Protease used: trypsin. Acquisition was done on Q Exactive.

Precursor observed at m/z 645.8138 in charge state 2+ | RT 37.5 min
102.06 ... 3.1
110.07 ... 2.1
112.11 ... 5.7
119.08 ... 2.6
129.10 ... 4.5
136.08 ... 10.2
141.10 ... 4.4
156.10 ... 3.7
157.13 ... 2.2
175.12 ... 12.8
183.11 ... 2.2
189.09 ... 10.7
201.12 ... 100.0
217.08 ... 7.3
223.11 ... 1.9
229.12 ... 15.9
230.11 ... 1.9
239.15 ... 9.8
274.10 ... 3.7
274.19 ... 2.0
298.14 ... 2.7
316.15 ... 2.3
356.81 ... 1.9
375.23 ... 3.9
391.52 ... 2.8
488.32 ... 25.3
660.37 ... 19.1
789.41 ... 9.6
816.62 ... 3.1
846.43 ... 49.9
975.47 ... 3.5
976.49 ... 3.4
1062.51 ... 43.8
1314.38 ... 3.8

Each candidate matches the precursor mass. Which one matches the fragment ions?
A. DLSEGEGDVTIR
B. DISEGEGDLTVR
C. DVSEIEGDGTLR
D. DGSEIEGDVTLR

Option B.

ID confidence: 0.99
Fragment annotation: 102.06 (Imm-E) | 175.12 (y1) | 189.09 (int(SE-CO)) | 201.12 (a2) | 217.08 (int(SE)) | 229.12 (b2) | 274.10 (int(SEG)) | 274.19 (y2) | 298.14 (b3-H2O) | 316.15 (b3) | 375.23 (y3) | 488.32 (y4) | 660.37 (y6) | 789.41 (y7) | 846.43 (y8) | 975.47 (y9) | 1062.51 (y10)